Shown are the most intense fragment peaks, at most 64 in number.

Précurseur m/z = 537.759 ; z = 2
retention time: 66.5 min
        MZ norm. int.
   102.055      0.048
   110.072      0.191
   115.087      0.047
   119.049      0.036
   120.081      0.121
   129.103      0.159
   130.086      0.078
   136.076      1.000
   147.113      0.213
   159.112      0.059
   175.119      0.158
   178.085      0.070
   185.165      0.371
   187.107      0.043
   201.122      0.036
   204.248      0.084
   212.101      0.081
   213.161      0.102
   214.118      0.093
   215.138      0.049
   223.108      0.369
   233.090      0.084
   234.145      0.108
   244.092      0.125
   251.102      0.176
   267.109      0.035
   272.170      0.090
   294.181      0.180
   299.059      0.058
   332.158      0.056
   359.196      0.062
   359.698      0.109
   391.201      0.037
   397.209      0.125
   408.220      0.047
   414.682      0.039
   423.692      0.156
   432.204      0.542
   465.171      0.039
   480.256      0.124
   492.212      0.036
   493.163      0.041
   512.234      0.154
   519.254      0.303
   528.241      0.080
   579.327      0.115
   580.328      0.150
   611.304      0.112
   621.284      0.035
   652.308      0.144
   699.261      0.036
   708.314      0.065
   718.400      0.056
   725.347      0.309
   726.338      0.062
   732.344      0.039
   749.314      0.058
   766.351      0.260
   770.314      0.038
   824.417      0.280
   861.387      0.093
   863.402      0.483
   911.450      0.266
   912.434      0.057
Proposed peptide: YSVNVDYSK [confident]
Elemental formula: C48H71N11O17 | Theoretical neutral mass: 1073.5029 Da | From protein: Cytochrome c oxidase subunit NDUFA4 (NDUFA4, O00483) | Protein positions: 65-73 | Protein's organism: Homo sapiens | Observed mass: 1073.503 Da | Residues whose order the peaks leave open: none
Explained peaks:
129.103,y1-H2O+
130.086,y1-NH3+
136.076,imm Y
147.113,y1+
223.108,a2+
233.090,b2-H2O+
234.145,y2+
251.102,b2+
332.158,b3-H2O+
397.209,y3+
492.212,internal NVDY
512.234,y4+
611.304,y5+
708.314,y6-NH3+
725.347,y6+
824.417,y7+
911.450,y8+

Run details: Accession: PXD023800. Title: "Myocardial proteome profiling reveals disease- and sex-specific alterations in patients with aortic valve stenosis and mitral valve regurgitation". The specimen is from Homo sapiens. The sample: run type: pooled QC; method: Q Exactive HF-X, label-free data-dependent acquisition, unfractionated. Enzyme used for proteolysis: trypsin. Dissociation method: HCD.